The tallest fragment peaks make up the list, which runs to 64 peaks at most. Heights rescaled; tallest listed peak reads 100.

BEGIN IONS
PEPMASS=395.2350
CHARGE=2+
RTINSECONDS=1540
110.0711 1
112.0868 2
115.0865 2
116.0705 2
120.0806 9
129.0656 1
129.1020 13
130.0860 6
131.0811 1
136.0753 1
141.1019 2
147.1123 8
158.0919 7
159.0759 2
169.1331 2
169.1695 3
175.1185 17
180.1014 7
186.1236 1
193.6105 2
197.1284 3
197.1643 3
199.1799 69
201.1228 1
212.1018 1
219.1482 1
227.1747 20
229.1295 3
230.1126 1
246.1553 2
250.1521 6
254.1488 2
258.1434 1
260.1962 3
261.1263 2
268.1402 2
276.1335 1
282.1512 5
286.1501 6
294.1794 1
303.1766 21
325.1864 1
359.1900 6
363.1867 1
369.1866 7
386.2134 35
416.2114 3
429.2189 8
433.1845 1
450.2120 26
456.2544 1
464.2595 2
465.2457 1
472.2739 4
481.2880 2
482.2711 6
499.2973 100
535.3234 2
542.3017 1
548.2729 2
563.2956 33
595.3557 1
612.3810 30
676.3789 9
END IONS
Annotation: 175.1185 -> y1; 246.1553 -> y2; 303.1766 -> y3; 450.2120 -> y4; 563.2956 -> y5; 282.1512 -> y5++; 676.3789 -> y6; 227.1747 -> b2; 158.0919 -> y1-NH3; 229.1295 -> y2-NH3; 286.1501 -> y3-NH3; 386.2134 -> y4-CH4SO; 433.1845 -> y4-NH3; 499.2973 -> y5-CH4SO; 250.1521 -> y5-CH4SO++; 612.3810 -> y6-CH4SO; 199.1799 -> a2; 129.0656 -> GA internal; 261.1263 -> LM[+15.9949] internal; 112.0868 -> imm. R-NH3
Sequence: LLLM[+15.9949]GAR (very strong, 99%)
Elemental formula: C34H64N10O9S
Calculated mass: 788.4578 Da
Precursor mass error: -3.0 ppm
Intensity explained: 75%
From protein: Apolipoprotein B-100 (APOB, P04114)
Location: 798-804
Measured neutral mass: 788.455 Da
Order taken from the database: none

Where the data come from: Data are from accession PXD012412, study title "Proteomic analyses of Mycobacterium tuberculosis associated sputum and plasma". The study's record names Mycobacterium tuberculosis and Homo sapiens. Recorded for this sample: material: blood plasma; extract: FASP tryptic digest. Protein digestion was performed with trypsin. Instrument: Q Exactive, HCD.